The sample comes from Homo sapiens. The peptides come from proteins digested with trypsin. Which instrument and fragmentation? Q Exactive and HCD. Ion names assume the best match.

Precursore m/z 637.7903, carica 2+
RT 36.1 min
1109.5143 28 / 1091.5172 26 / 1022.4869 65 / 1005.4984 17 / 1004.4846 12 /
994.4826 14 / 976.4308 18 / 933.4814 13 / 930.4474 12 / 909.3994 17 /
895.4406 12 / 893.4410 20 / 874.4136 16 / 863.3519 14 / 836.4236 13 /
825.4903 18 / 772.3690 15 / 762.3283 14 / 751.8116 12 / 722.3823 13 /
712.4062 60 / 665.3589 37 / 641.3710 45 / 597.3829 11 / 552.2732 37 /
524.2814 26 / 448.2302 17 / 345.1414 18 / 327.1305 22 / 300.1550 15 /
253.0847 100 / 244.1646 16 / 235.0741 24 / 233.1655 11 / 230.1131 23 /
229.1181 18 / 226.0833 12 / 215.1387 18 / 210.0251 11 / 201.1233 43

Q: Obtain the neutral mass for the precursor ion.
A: Using (m/z − 1.00728) × 2, the mass is 1273.566 Da.

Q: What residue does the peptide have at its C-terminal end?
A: M, methionine.

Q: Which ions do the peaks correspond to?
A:
mz,ion
253.0847,y2 +SM[Oxidation]
201.1233,b2 +LS
552.2732,b5 +VDH
665.3589,b6 +L
722.3823,b7 +G
836.4236,b9 +GG
893.4410,b10 +G
1022.4869,b11 +E
1109.5143,b12 +S
235.0741,y2-18
1004.4846,b11-18
1091.5172,b12-18
524.2814,a5

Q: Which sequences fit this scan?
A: LSVDHLGGGGESM[Oxidation] (confidence 99%)

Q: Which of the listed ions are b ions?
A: b2, b5, b6, b7, b9, b10, b11 and b12.

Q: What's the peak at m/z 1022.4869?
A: m/z 1022.4869, ion b11, the first 11 residues (LSVDHLGGGGE), charge 1+.

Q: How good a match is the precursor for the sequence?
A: From the calculated m/z, 637.7877, an error of +4.1 ppm follows.